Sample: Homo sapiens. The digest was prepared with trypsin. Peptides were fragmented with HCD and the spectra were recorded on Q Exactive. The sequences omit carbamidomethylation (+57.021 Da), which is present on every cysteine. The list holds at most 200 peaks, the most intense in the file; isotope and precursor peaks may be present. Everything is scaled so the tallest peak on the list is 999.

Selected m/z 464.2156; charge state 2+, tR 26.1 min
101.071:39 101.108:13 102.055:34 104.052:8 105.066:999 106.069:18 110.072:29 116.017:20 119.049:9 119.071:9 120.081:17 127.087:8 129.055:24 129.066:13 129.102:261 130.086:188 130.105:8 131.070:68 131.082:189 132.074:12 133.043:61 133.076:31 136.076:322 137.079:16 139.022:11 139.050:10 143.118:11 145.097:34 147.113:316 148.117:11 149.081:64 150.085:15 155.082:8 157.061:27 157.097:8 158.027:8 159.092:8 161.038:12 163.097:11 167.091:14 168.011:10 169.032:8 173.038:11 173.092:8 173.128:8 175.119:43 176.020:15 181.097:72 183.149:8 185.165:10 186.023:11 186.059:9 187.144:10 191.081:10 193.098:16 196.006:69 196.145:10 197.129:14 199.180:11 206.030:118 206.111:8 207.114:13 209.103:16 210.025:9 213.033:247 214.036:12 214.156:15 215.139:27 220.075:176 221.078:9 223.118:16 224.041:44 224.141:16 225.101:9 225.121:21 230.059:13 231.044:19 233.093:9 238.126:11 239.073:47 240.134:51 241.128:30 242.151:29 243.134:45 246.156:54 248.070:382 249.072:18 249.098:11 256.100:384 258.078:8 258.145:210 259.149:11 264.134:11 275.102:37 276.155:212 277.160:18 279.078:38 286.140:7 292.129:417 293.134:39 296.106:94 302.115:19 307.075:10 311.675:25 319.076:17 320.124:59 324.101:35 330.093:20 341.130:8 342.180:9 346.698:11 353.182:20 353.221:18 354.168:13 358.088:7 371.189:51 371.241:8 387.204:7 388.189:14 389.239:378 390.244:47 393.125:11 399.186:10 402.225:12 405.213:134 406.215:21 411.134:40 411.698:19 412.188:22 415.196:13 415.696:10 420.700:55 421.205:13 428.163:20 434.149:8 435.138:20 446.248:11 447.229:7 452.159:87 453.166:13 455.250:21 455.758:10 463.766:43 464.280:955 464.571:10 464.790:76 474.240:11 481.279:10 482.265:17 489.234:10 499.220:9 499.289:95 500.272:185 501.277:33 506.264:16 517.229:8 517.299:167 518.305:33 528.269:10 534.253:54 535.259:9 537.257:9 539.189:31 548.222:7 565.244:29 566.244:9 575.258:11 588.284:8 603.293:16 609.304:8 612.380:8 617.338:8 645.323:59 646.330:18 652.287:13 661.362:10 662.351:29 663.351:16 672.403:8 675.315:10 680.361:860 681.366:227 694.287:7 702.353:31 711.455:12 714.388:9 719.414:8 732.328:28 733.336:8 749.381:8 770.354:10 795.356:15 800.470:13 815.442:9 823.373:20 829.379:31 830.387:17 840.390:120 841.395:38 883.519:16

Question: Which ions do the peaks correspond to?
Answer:
680.361: y(5)+
292.129: int YQ
248.070: b(2)+
389.239: y(3)+
136.076: imm(Y)
147.113: y(1)+
129.102: y(1)-H2O+
681.366: y(5)+ isotope
276.155: y(2)+
258.145: y(2)-H2O+
130.086: y(1)-NH3+
500.272: y(4)-NH3+
220.075: a(2)+
517.299: y(4)+
405.213: int YQL
840.390: y(6)+
499.289: y(4)-H2O+
296.106: int CY-CO
452.159: int CYQ
133.043: imm(C(cam))
420.700: y(6)++
534.253: int YQLE
390.244: y(3)+ isotope
243.134: int LE
411.134: b(3)+
293.134: int YQ isotope
101.071: imm(Q)
841.395: y(6)+ isotope
324.101: int CY
102.055: imm(E)
518.305: y(4)+ isotope
501.277: y(4)-NH3+ isotope
539.189: b(4)+
662.351: y(5)-H2O+
565.244: int CYQL
242.151: int QL
215.139: int LE-CO
412.188: y(6)-NH3++
225.121: int LE-H2O
406.215: int YQL isotope
823.373: y(6)-NH3+
411.698: y(6)-H2O++
249.072: b(2)+ isotope
277.160: y(2)+ isotope
137.079: imm(Y) isotope
663.351: y(5)-H2O+ isotope
214.156: int QL-CO
101.108: imm(K)
230.059: b(2)-H2O+
421.205: y(6)++ isotope
453.166: int CYQ isotope
393.125: b(3)-H2O+
259.149: y(2)-H2O+ isotope
148.117: y(1)+ isotope
264.134: int YQ-CO
535.259: int YQLE isotope
221.078: a(2)+ isotope
566.244: int CYQL isotope
130.105: y(1)-H2O+ isotope

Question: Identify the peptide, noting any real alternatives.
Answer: SCYQLEK (prob. 0.99)

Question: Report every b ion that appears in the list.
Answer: b2, b3 and b4.

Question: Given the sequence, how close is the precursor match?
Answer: m/z calculated: 464.2157. Resulting error: -0.1 ppm.

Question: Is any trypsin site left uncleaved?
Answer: No missed sites.

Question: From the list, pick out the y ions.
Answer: y1, y2, y3, y4, y5 and y6.